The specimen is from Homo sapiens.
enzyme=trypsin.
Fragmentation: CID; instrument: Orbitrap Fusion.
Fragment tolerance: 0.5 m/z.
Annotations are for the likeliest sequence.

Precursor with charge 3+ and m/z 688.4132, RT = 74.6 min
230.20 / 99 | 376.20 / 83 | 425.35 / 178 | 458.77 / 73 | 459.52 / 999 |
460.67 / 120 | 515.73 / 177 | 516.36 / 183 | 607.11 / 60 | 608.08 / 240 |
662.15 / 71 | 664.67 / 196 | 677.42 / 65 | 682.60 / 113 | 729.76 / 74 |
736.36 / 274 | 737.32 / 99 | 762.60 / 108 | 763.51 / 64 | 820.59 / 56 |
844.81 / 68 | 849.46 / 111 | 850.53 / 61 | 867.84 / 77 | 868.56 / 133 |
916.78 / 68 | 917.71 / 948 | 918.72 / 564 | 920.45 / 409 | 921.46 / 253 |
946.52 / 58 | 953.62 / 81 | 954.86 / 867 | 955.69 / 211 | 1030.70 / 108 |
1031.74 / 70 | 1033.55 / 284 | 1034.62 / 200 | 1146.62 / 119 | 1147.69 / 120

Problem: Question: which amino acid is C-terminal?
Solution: Lysine [K].

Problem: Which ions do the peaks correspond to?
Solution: 376.20 [y1+], 820.59 [y3+], 917.71 [y4+], 459.52 [y4++], 1030.70 [y5+], 608.08 [y7++], 664.67 [y8++], 867.84 [y11++], 736.36 [b4+], 849.46 [b5+], 425.35 [b5++], 920.45 [b6+], 1033.55 [b7+], 1146.62 [b8+], 844.81 [b11++], 682.60 [precursor-H2O+++], 737.32 [b4+ M+1], 850.53 [b5+ M+1], 918.72 [y4+ M+1], 921.46 [b6+ M+1], 1031.74 [y5+ M+1], 1034.62 [b7+ M+1]

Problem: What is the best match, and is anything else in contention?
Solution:
1. [TMT6plex]-VC[Methylthio]EEIAIIPSK[TMT6plex]K[TMT6plex] 0.99

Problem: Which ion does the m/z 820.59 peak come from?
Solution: m/z 820.59: y3+, the last 3 residues (SKK), charge 1+.

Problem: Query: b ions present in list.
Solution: b4, b5, b6, b7, b8 and b11.

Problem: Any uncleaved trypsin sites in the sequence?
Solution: Yes: after K11 (1 in all).